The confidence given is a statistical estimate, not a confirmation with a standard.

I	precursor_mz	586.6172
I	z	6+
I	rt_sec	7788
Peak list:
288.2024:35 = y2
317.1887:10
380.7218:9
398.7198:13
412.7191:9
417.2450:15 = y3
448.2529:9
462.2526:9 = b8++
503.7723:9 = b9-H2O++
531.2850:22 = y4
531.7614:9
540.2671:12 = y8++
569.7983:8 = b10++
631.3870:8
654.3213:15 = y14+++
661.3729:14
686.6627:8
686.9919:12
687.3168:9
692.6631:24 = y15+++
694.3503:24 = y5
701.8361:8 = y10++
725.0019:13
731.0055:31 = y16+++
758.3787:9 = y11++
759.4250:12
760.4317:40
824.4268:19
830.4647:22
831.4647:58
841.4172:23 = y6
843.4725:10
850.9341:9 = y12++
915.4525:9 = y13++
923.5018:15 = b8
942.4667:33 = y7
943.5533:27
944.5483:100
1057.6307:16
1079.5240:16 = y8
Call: YPIEHGIITNWDDMEK[Carbamidomethyl]IWHHTFYNELR (0.80)
Precursor neutral mass: 3513.660 Da

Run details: Taxon: Homo sapiens. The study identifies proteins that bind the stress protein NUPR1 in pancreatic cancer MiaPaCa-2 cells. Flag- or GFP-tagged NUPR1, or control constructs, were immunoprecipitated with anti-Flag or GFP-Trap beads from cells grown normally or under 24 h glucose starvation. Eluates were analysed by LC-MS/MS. Conditions of this sample: strain: MiaPaCa-2; material: cell lysate immunoprecipitate; genotype: Flag-NUPR1 overexpression; treatment: glucose starvation; time: 24 h; extract: anti-Flag immunoprecipitation. Enzymatic digestion was performed using trypsin. Instrument = Q Exactive Plus; fragmentation = HCD.